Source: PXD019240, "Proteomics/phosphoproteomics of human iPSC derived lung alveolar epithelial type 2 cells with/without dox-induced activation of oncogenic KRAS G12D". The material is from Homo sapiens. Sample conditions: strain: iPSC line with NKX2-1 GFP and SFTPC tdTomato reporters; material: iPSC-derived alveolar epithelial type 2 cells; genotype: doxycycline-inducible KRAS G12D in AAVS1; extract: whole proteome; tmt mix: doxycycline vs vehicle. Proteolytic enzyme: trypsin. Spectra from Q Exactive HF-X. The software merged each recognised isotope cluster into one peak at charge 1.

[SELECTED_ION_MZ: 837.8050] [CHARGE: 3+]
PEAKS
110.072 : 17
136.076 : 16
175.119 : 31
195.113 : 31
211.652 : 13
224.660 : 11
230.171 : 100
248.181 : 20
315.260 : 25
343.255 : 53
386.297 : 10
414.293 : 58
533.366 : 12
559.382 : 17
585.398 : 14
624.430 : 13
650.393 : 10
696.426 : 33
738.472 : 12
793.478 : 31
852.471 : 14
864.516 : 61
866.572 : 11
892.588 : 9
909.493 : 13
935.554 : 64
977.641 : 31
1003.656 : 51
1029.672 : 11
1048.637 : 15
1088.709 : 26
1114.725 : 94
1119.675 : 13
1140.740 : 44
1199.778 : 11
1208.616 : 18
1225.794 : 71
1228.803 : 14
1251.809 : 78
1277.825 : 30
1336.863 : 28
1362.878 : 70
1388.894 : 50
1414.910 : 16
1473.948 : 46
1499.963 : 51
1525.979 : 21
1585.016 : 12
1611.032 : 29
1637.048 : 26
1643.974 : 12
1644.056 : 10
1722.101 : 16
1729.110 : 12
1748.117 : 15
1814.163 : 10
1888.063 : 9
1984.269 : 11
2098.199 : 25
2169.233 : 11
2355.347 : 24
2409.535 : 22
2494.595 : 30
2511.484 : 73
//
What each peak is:
ion	m/z
y1	175.12
y10	852.47
y11	909.49
y16	1208.62
b6	696.43
b7	793.48
b8	864.52
b9	935.55
b10	1048.64
b11	1119.68
tag ion	230.17
Candidate: (tmt)-GVVGPGPAAIAALGGGGAGPPVVGGGGGR (90%)
Mods: a TMT 6/10/11-plex tag on the N-terminus | Formula: C107[13C]4H184N33[15N]O32 | Theoretical neutral mass: 2510.3920 Da | Share of listed intensity explained: 21% | From protein: Oxysterol-binding protein 1 (OSBP, P22059) | Residues: 8-36 | Taxon: Homo sapiens | Measured neutral mass: 2510.393 Da | Order taken from the database: G1-G6, A12-L13, G14-A18, P20-G28